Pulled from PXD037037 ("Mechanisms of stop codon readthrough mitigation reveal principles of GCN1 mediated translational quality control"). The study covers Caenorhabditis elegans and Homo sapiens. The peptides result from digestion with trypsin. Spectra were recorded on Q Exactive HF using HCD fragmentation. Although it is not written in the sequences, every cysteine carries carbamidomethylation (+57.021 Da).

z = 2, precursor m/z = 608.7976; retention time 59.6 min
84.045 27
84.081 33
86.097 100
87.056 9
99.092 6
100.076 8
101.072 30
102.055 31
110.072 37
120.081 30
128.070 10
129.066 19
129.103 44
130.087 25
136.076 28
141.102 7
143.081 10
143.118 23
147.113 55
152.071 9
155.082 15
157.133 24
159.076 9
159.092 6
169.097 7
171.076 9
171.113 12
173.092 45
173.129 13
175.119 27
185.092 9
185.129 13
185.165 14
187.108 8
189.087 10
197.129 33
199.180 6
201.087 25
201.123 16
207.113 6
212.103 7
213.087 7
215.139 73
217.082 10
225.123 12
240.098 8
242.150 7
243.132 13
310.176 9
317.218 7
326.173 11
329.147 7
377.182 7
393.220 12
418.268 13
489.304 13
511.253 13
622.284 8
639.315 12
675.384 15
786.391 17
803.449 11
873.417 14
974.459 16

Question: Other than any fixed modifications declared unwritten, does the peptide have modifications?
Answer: No, there is none to report.

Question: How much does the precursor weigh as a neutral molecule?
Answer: 1215.581 Da. Working: subtract the proton mass 1.00728 from the m/z, then multiply by 2.

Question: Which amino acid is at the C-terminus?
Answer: K, that is, lysine.

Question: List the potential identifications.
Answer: EITSFQNSYK (near certain, 99%)

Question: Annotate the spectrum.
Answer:
imm(E-H2O)	84.045
imm(K-NH3)	84.081
imm(L/I)	86.097
imm(N)	87.056
imm(Q)	101.072
a1	102.055
imm(F)	120.081
y1-H2O	129.103
y1-NH3	130.087
imm(Y)	136.076
y1	147.113
a2	215.139
b2-H2O	225.123
b2	243.132
y2	310.176
b3-H2O	326.173
y4	511.253
y5-NH3	622.284
y5	639.315
y6	786.391
y7	873.417
y8	974.459

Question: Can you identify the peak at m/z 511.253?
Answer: It is y4 at m/z 511.253: the last 4 residues (NSYK), charge 1+.